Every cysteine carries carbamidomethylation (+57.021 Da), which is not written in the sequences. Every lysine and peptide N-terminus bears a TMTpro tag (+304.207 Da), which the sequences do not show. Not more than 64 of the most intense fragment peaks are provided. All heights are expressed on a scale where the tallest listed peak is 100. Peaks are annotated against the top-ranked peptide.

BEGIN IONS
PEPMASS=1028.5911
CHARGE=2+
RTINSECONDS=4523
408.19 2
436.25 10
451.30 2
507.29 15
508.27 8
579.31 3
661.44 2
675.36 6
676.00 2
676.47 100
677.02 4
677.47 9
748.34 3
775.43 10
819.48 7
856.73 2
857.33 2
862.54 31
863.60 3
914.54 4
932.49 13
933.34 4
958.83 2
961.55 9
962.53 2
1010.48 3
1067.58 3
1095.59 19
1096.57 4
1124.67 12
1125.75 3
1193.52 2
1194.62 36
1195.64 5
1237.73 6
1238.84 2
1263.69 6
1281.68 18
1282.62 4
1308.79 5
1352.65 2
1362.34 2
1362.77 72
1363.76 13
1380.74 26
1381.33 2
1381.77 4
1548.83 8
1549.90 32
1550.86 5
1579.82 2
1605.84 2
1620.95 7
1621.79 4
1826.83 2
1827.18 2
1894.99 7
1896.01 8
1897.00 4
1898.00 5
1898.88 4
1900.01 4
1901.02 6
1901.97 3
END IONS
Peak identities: 451.30 -> y1, 579.31 -> y3, 676.47 -> y4, 775.43 -> y5, 862.54 -> y6, 961.55 -> y7, 1124.67 -> y8, 1237.73 -> y9, 1308.79 -> y10, 1549.90 -> y13, 1620.95 -> y14, 436.25 -> b1, 507.29 -> b2, 661.44 -> b4, 748.34 -> b5, 819.48 -> b6, 932.49 -> b7, 1095.59 -> b8, 1194.62 -> b9, 1281.68 -> b10, 1380.74 -> b11, 1548.83 -> b13, 1605.84 -> b14, 914.54 -> b7-H2O, 1263.69 -> b10-H2O, 1362.77 -> b11-H2O, 408.19 -> a1, 1067.58 -> a8, 863.60 -> y6 M+1, 933.34 -> b7 M+1, 962.53 -> y7 M+1, 1096.57 -> b8 M+1, 1125.75 -> y8 M+1, 1195.64 -> b9 M+1, 1238.84 -> y9 M+1, 1282.62 -> b10 M+1, 1363.76 -> b11-H2O M+1, 1550.86 -> y13 M+1, 1621.79 -> y14 M+1
Candidate sequences: {"MAPGSALYVSVPAGK": 0.99}
Molecular formula: C81[13C]14H156N18[15N]4O25S; Precursor mass error: -0.4 ppm; From protein: Putative secreted protein (KY5_0310c, A0A291Q1F6); Protein positions: 868-882; Taxon: Streptomyces formicae; Neutral mass: 2055.168 Da

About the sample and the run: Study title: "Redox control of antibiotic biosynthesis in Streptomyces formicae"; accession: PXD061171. The sample was prepared from Streptomyces formicae. The proteins underwent trypsin digestion. Spectra were recorded on Orbitrap Eclipse using CID fragmentation. Fragment m/z values are accurate only to about 0.5.